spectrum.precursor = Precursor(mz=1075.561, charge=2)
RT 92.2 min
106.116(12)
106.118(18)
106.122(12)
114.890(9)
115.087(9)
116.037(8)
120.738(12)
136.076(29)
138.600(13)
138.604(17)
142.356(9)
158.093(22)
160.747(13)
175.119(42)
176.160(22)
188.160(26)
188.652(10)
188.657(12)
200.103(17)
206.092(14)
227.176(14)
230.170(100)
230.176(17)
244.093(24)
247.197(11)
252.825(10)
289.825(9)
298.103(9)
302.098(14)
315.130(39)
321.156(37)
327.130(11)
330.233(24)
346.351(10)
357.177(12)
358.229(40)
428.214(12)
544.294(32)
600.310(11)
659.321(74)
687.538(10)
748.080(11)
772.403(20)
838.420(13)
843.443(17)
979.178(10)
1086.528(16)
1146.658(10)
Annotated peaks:
ion	m/z
imm Y	136.076
y1-NH3+	158.093
y1+	175.119
whole tag	230.170
internal-ADD	302.098
internal-ANE	315.130
y2-NH3+	321.156
a1+	330.233
internal-NEI	357.177
b1+	358.229
internal-IANE	428.214
b3+	544.294
b4+	659.321
b5+	772.403
y7+	838.420
b6+	843.443
b8+	1086.528
Call: (+229.16)-QADDIANEIIMQAGLYR (0.99)
Calculated monoisotopic mass: 2149.1040 Da; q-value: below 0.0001; Organism: Drosophila melanogaster; Residues whose order the peaks leave open: A2-D3, N7-E8, M11-Y16

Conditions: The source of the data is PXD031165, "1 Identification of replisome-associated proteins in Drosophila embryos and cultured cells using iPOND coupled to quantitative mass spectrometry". The sample derives from Drosophila melanogaster. The sample: material: whole embryos; time: 3-5 h after egg laying (post-MZT); extract: iPOND streptavidin pull-down of EdU-labelled nascent chromatin; multiplexed conditions: EdU pulse and thymidine chase replicates. Proteolytic enzyme: trypsin. The fragmentation method was HCD.